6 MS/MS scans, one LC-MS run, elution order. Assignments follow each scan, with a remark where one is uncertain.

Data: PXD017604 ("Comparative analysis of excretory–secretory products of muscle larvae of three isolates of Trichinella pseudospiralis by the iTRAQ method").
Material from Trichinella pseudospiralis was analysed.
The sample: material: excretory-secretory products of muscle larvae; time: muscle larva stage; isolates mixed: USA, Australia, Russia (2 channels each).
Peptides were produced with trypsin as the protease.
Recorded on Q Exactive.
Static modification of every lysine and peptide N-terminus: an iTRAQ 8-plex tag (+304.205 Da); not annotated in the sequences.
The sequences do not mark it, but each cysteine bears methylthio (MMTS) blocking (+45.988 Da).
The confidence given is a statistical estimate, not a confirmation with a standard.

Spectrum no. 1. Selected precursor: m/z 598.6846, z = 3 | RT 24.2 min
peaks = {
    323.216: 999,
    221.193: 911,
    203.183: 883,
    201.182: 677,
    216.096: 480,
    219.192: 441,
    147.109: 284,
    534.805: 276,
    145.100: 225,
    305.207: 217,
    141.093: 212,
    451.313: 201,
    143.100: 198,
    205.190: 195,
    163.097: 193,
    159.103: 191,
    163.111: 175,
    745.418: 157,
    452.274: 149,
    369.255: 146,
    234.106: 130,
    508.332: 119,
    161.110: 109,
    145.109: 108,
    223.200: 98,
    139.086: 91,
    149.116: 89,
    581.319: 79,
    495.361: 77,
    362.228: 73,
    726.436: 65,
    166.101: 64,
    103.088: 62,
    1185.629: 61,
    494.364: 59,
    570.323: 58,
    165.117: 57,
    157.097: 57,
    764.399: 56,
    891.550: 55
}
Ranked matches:
#1 KESDAFGK: 85%
Modified residues: only the fixed ones | Explained intensity: 12% | Cleavages seen: 5 of 7 | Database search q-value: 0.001
Matched peaks: 451.313 -> y1, 508.332 -> y2, 726.436 -> y4, 369.255 -> b1++, 534.805 -> b4++, 570.323 -> b5++, 305.207 -> cleaved tag

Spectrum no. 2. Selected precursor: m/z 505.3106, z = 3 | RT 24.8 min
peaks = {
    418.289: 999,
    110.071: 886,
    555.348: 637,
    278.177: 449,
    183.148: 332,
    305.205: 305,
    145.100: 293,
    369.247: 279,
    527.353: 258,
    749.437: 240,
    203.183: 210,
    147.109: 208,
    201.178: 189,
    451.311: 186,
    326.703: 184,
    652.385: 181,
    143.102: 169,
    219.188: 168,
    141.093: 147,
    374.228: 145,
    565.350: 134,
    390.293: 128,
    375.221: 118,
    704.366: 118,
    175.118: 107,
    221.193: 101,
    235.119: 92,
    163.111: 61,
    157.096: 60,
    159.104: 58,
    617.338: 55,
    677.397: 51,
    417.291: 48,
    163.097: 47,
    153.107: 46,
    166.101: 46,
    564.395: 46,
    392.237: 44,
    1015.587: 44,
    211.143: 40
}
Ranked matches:
#1 LTVFPSNK: 75%
Matched peaks: 451.311 -> y1, 565.350 -> y2, 652.385 -> y3, 326.703 -> y3++, 749.437 -> y4, 375.221 -> y4++, 418.289 -> b1, 390.293 -> a1

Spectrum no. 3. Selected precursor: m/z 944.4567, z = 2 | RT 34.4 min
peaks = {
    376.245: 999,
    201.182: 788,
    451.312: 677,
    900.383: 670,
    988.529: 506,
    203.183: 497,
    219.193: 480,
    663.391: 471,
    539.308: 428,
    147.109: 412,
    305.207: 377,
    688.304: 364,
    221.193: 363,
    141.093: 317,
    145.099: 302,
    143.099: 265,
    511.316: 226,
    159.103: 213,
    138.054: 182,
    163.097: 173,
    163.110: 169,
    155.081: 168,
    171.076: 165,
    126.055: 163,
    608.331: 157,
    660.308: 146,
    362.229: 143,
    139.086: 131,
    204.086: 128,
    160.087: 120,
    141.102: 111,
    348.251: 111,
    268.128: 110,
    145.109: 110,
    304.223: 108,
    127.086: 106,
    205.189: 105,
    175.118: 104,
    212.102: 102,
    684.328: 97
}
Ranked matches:
#1 AYCPDPNNPDK: 80%
Matched peaks: 451.312 -> y1, 663.391 -> y3, 988.529 -> y6, 376.245 -> b1, 539.308 -> b2, 688.304 -> b3, 900.383 -> b5, 348.251 -> a1, 511.316 -> a2, 660.308 -> a3, 212.102 -> PN internal, 305.207 -> cleaved tag

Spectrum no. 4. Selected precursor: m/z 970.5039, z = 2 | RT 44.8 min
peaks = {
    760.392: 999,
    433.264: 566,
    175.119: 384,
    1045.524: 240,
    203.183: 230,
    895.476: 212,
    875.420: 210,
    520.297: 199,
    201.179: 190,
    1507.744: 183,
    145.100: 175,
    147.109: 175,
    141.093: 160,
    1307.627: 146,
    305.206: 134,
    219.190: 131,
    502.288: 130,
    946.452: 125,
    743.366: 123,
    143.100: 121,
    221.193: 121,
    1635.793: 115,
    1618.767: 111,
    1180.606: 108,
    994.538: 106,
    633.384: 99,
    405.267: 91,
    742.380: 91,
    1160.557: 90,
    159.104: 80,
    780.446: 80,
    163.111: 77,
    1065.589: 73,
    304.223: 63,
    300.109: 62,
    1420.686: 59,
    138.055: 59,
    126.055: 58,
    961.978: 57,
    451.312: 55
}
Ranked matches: unassigned

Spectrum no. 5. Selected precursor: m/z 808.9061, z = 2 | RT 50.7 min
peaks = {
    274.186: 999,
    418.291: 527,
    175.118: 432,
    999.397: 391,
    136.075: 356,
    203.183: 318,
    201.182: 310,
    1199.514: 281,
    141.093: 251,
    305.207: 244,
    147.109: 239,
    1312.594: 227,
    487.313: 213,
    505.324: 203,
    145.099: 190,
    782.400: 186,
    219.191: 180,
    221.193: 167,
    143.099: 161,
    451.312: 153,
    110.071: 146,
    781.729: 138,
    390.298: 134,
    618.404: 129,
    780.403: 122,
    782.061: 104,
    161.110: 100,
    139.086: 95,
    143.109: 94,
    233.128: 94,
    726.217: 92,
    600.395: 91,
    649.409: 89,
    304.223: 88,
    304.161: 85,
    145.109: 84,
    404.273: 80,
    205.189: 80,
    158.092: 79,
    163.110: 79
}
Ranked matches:
#1 ISIPYSNCDVR: 75%
Matched peaks: 175.118 -> y1, 274.186 -> y2, 999.397 -> y8, 1199.514 -> y10, 418.291 -> b1, 505.324 -> b2, 618.404 -> b3, 158.092 -> y1-NH3, 487.313 -> b2-H2O, 600.395 -> b3-H2O, 390.298 -> a1, 726.217 -> PYSNCD internal, 136.075 -> imm(Y)

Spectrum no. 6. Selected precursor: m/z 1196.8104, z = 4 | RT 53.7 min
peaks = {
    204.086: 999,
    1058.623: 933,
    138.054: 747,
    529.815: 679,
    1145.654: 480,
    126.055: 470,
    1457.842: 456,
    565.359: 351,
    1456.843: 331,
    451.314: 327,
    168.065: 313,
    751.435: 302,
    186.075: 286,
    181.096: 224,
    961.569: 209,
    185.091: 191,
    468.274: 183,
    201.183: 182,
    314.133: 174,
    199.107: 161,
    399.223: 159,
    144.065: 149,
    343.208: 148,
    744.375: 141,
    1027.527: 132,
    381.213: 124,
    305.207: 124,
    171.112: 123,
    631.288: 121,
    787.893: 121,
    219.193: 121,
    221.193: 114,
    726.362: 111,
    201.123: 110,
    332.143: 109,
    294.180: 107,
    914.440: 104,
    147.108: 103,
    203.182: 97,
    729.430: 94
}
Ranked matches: no peptide assigned